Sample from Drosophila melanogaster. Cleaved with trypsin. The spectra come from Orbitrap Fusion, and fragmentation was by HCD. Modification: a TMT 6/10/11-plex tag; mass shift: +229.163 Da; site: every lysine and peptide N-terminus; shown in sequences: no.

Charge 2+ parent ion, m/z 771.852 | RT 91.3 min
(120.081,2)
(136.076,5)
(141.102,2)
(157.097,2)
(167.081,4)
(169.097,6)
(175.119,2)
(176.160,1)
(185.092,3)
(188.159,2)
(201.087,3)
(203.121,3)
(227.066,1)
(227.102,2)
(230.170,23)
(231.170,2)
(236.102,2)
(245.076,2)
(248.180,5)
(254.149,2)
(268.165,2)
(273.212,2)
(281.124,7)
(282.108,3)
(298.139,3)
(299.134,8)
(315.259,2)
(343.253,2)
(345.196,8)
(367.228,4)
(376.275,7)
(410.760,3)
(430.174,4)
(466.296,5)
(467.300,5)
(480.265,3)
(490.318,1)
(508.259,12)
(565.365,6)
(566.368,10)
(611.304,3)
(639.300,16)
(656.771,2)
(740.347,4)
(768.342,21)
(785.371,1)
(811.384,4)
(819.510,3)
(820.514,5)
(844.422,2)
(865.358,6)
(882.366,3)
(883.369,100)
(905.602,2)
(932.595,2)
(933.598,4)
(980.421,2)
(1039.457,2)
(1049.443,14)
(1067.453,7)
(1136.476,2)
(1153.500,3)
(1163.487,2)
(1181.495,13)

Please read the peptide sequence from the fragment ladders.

Precursor neutral mass is 1541.689 Da (m/z 771.852, charge state 2+).

For the b series, read from the N-terminus and start from a proton (1.007):
b1 345.196: +344.189 = D with the terminal +229.16
b2 508.259: +163.063 = Y
b3 639.300: +131.041 = M
b4 768.342: +129.042 = E
b5 883.369: +115.027 = D
b6 980.421: +97.052 = P
b7 1067.453: +87.032 = S
b8 1181.495: +114.042 = N
Delta mass, final b ion to full peptide (MH+ minus water): 343.19 = unidentified residues

That gives DYMEDPSN[343.19 Da]; these steps do not settle the rest.

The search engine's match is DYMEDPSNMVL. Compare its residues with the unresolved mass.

343.19 = MVL (calculated 343.193)
The peptide's calculated mass is 1541.694 Da.

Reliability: firm
What each peak is:
136.076 immonium Y
157.097 int(PS-CO)
167.081 int(PS-H2O)
185.092 int(PS)
227.066 int(ED-H2O)
230.170 tag ion
231.170 y2
245.076 int(ED)
281.124 int(PSN-H2O)
299.134 int(PSN)
345.196 b1
430.174 int(PSNM)
480.265 a2
508.259 b2
611.304 a3
639.300 b3
740.347 a4
768.342 b4
865.358 b5-H2O
883.369 b5
980.421 b6
1039.457 a7
1049.443 b7-H2O
1067.453 b7
1153.500 a8
1163.487 b8-H2O
1181.495 b8